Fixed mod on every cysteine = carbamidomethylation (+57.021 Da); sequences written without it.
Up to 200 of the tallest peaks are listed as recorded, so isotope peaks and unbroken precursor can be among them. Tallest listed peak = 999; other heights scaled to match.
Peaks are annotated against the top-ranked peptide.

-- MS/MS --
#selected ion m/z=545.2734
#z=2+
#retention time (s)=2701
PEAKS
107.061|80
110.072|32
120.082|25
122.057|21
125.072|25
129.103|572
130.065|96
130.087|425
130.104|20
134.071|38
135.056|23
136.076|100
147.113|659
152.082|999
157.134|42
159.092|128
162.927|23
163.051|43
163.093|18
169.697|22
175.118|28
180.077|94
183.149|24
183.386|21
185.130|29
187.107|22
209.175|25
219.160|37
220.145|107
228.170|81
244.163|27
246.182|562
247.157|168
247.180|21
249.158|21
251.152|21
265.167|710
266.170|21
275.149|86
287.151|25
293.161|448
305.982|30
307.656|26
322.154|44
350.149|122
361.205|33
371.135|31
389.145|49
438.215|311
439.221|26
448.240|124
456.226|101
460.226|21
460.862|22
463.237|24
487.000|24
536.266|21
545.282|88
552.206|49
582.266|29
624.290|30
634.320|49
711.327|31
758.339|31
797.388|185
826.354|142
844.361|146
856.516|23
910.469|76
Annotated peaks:
152.082: a1
265.167: a2
147.113: y1
129.103: y1-H2O
246.182: y2
293.161: b2
130.087: y1-NH3
438.215: b3-H2O
797.388: y6
844.361: b6
826.354: b6-H2O
159.092: Imm-W
448.240: y4
350.149: int YW
456.226: b3
136.076: Imm-Y
180.077: b1
275.149: b2-H2O
228.170: y2-H2O
910.469: y7
634.320: y5
389.145: int WSD
552.206: int YWSD
322.154: int YW-CO
361.205: y3
110.072: Imm-H
711.327: b5-H2O
371.135: int WSD-H2O
624.290: b4-H2O
439.221: b3-H2O iso1
463.237: int IYW
536.266: parent-H2O^2+
266.170: a2 iso1
130.104: y1-H2O iso1
Call: (ac)-HIYWSDVK (prob. 0.85)
PTMs: acetylation on the N-terminus; Bond coverage: 7 of 7; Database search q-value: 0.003; From protein: Low-density lipoprotein receptor-related protein 2 (LRP2, P98164); Position in protein: 4155-4162; Measured neutral mass: 1088.532 Da

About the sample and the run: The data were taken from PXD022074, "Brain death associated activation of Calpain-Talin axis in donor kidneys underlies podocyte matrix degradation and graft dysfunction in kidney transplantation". Biological source: Homo sapiens. Conditions of this sample: run type: fraction series; material: kidney cortex biopsy, pooled; fraction: gel slice 01. Protein cleavage by trypsin. Tandem mass spectra were obtained on Q Exactive HF.